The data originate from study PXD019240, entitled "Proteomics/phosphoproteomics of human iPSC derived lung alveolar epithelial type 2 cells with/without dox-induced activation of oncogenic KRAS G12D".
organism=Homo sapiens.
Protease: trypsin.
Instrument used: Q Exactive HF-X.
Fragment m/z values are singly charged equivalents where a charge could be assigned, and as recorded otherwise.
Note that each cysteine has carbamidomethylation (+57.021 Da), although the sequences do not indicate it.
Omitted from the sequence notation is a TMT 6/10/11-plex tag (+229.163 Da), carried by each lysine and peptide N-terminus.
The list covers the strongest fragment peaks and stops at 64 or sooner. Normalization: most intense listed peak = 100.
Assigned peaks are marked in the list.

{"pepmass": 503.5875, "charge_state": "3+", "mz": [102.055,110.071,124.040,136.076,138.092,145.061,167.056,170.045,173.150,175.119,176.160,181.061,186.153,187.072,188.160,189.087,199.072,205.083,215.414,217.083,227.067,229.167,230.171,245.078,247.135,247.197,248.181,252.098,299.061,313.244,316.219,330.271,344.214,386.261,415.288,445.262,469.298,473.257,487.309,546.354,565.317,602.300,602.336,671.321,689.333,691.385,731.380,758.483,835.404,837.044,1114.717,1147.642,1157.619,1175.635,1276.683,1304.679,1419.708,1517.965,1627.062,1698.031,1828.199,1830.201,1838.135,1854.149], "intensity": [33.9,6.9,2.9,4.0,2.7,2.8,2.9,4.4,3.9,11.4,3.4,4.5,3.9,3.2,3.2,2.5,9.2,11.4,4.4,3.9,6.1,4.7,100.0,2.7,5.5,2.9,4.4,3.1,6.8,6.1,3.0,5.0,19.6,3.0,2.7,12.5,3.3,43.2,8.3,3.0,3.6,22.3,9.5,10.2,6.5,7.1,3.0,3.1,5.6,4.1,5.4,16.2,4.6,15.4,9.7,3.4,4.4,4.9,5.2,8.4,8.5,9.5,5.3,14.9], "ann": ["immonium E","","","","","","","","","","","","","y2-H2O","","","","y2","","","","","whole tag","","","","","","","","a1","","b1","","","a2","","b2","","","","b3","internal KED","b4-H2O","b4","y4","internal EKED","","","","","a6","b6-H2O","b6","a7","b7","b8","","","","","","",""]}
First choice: NEESEKEDA, confident, 99%
PTMs: only the fixed ones
Chemical formula: C56[13C]8H103N13[15N]2O26
Matched intensity: 60%
Backbone bonds with an ion: 8 of 8
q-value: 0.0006
Protein match: Large ribosomal subunit protein uL1m (MRPL1, Q9BYD6)
Measured neutral mass: 1507.741 Da
Residues whose order the peaks leave open: none